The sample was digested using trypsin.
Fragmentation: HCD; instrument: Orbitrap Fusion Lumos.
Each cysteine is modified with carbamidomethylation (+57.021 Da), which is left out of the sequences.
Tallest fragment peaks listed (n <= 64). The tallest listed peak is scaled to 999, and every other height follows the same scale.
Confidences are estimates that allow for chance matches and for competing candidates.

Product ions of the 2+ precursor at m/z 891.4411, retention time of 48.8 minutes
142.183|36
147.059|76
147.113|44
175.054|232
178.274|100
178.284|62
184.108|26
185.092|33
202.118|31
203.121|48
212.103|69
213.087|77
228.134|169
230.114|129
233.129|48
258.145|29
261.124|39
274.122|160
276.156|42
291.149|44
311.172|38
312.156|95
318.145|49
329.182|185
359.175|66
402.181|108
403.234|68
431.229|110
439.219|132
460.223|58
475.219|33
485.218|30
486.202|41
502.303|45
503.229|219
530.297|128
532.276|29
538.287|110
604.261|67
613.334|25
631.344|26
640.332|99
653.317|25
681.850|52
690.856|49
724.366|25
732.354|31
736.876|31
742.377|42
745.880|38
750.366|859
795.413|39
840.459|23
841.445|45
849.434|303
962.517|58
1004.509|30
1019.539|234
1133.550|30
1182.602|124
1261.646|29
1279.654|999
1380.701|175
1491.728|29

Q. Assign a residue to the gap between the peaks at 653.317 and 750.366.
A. The interval measures 97.049 and matches proline (P), residue mass 97.053.

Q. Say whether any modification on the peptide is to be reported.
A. Yes. Mods: carbamylation on the N-terminus.

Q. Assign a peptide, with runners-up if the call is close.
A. {"(carb)-MVQTPYGIVPDVYEK": "85%"}

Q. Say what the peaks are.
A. 147.113 y1 | 276.156 y2 | 439.219 y3 | 538.287 y4 | 653.317 y5 | 750.366 y6 | 849.434 y7 | 962.517 y8 | 1019.539 y9 | 1182.602 y10 | 1279.654 y11 | 640.332 y11 2+ | 1380.701 y12 | 690.856 y12 2+ | 175.054 b1 | 274.122 b2 | 402.181 b3 | 503.229 b4 | 258.145 y2-H2O | 732.354 y6-H2O | 1261.646 y11-H2O | 681.850 y12-H2O 2+ | 1491.728 y13-NH3 | 745.880 y13-H2O 2+ | 795.413 y14-H2O 2+ | 485.218 b4-H2O | 486.202 b4-NH3 | 147.059 a1 | 185.092 internal-PD-CO | 202.118 internal-QT-CO | 212.103 internal-QT-H2O | 213.087 internal-PD | 228.134 internal-VQ | 230.114 internal-QT | 233.129 internal-PY-CO | 261.124 internal-PY | 311.172 internal-VQT-H2O | 312.156 internal-VPD | 318.145 internal-PYG | 329.182 internal-VQT | 431.229 internal-PYGI | 475.219 internal-PDVY | 530.297 internal-PYGIV | 604.261 internal-PDVYE

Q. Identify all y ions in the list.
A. y1, y2, y3, y4, y5, y6, y7, y8, y9, y10, y11 and y12.

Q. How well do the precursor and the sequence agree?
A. With a calculated m/z of 891.4426, the error comes to -1.6 ppm.

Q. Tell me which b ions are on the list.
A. b1, b2, b3 and b4.